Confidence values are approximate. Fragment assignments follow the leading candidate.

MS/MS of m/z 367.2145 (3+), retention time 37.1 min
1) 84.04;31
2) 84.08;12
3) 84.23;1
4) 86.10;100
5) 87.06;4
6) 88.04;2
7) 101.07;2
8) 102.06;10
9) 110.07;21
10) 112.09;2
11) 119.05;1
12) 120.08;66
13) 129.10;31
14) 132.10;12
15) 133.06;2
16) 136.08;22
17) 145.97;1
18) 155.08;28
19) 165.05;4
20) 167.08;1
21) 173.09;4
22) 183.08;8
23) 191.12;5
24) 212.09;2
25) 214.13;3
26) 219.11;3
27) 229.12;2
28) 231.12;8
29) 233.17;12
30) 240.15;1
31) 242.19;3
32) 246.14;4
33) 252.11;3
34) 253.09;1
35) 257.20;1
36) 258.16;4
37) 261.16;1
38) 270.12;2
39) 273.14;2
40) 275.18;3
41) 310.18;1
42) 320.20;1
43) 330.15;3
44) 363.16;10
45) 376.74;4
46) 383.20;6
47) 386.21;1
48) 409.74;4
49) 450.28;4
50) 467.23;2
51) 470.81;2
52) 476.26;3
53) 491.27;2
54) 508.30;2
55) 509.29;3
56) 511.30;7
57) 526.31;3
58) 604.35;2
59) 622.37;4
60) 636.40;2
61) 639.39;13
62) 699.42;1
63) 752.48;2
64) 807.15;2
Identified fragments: 132.10 y_1 +L, 246.14 y_2 +N, 383.20 y_3 +H, 511.30 y_4 +K, 639.39 y_5 +K, 320.20 y_5²⁺, 752.48 y_6 +L, 376.74 y_6²⁺, 450.28 y_7²⁺ +F, 229.12 y_2-NH3, 622.37 y_5-NH3, 183.08 b_2-H2O, 330.15 b_3-H2O, 699.42 b_6-H2O, 476.26 b_8-NH3²⁺, 102.06 a_1, 173.09 a_2, 191.12 internal-AF-CO, 219.11 internal-AF, 242.19 internal-LK, 252.11 internal-HN, 257.20 internal-KK, 508.30 internal-KKHN, 84.04 Imm-E-H2O, 84.08 Imm-K-NH3, 86.10 Imm-L/I, 87.06 Imm-N, 110.07 Imm-H, 120.08 Imm-F
Top candidate: EAFLKKHNL
Assignment confidence: near certain, 99%
Modified residues: none
Error: +2.8 ppm
Explained intensity: 67%

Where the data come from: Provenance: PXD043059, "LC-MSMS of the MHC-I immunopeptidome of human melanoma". This sample is of Homo sapiens origin. The sample: extract: MHC class I immunoprecipitated peptides. Undigested sample; no protease applied. Recorded on orbitrap.